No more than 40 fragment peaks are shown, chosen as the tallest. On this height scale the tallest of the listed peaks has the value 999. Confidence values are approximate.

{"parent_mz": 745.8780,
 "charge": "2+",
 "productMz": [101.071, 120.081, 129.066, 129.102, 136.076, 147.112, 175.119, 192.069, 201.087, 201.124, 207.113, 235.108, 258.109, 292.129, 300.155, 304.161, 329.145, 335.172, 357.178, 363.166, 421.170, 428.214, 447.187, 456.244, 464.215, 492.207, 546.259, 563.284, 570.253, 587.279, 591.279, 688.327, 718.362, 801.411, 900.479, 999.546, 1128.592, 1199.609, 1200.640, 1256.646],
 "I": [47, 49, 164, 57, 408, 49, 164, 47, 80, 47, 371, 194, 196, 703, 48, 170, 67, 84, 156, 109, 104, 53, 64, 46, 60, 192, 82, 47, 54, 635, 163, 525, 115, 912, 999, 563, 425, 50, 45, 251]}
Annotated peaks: 175.119 y1+, 304.161 y2+, 587.279 y5+, 688.327 y6+, 801.411 y7+, 900.479 y8+, 999.546 y9+, 1128.592 y10+, 1256.646 y12+, 235.108 b2+, 292.129 b3+, 363.166 b4+, 492.207 b5+, 591.279 b6+, 570.253 y5-NH3+, 207.113 a2+, 335.172 a4+, 464.215 a5+, 563.284 a6+, 101.071 internal GA-CO, 129.066 internal GA, 201.087 internal AE, 258.109 internal GAE, 300.155 internal AEV, 357.178 internal GAEV, 421.170 internal YGAE, 136.076 imm. Y
Potential peptides:
* AYGAEVVLTPGEER, probability 0.99
PTMs: none | Monoisotopic mass: 1489.7413 Da | Error: +0.1 ppm | Bonds covered: 10 of 13 | From protein: Probable cysteine synthase (ytkP, O34476) | Neutral mass: 1489.741 Da | Residues the ladder does not order: A1-Y2, P10-E12

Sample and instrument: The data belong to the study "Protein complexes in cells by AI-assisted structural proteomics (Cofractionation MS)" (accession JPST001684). Derived from Bacillus subtilis subsp. subtilis str. 168. Sample conditions: strain: 168. Protease: trypsin. The instrument in this experiment was Q Exactive.